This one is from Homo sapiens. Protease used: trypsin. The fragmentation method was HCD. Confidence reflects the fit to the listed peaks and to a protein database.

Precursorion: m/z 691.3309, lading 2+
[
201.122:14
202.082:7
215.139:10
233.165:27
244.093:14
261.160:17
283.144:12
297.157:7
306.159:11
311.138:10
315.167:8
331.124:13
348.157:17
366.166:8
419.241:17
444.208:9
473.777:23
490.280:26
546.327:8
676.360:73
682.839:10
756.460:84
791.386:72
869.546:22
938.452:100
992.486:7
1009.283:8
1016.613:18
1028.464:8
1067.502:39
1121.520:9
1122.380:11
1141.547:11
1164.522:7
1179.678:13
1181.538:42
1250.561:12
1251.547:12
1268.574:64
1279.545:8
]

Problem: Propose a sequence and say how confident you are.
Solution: ISNQ[Deamidated]FDWALMR
Estimated confidence: 99%

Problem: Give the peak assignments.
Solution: 201.122 (b2); 202.082 (SN internal); 244.093 (NQ[Deamidated] internal); 297.157 (b3-H2O); 306.159 (y2); 315.167 (b3); 331.124 (SNQ[Deamidated] internal); 419.241 (y3); 444.208 (b4); 490.280 (y4); 676.360 (y5); 791.386 (y6); 938.452 (y7); 1067.502 (y8); 1164.522 (y9-NH3); 1181.538 (y9); 1250.561 (y10-H2O); 1251.547 (y10-NH3); 1268.574 (y10)

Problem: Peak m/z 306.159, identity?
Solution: mz=306.159; ion=y2; description=the last 2 residues (MR), charge 1+